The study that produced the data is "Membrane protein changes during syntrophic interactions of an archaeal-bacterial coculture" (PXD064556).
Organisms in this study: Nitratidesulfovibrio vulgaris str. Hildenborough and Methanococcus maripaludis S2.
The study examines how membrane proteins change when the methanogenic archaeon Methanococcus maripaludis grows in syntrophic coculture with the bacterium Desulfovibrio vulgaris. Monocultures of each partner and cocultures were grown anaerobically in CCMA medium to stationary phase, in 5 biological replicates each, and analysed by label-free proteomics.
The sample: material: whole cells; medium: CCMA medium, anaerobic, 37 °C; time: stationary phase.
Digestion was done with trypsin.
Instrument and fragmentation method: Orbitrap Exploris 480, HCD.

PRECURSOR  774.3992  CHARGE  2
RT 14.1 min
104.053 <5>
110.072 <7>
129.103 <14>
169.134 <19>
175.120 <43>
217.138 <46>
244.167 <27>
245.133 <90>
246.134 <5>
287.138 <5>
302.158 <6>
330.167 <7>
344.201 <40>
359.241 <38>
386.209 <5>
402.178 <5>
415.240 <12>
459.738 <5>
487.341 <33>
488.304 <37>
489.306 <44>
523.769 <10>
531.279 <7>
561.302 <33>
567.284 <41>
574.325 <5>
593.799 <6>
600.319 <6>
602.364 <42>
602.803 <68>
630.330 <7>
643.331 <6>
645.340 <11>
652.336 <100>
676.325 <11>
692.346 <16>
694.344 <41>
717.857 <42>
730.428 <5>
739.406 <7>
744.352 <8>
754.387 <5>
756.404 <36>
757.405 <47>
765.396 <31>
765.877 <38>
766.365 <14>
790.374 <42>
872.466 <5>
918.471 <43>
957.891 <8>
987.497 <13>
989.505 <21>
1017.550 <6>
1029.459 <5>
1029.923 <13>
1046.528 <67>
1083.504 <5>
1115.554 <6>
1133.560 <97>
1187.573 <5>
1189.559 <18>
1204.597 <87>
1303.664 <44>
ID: LMVASGAKNDSDLAR
ID confidence: 99%
PTMs: none
Theoretical neutral mass: 1546.7773 Da
Matched intensity: 67%
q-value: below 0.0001
Protein: Peptidase, S24 family (DVU_2686, Q728B8)
Location: 14-28
Measured neutral mass: 1546.784 Da
Identified fragments: 652.336 = y13^2; 1133.560 = y11; 245.133 = b2; 1204.597 = y12; 602.803 = y12^2; 1046.528 = y10; 217.138 = a2; 1303.664 = y13; 175.120 = y1; 918.471 = y8; 790.374 = y7; 717.857 = y14^2; 567.284 = y11^2; 344.201 = b3; 359.241 = y3; 561.302 = y5; 765.396 = p-H2O^2; 989.505 = y9; 1189.559 = b12; 987.497 = b10; 415.240 = b4; 676.325 = y6; 523.769 = y10^2; 630.330 = b7; 593.799 = y12-H2O^2; 1115.554 = y11-H2O; 643.331 = y13-H2O^2; 287.138 = int(ASGA); 104.053 = imm. M; 872.466 = b9; 1187.573 = y12-NH3; 459.738 = y8^2; 246.134 = b2 isotope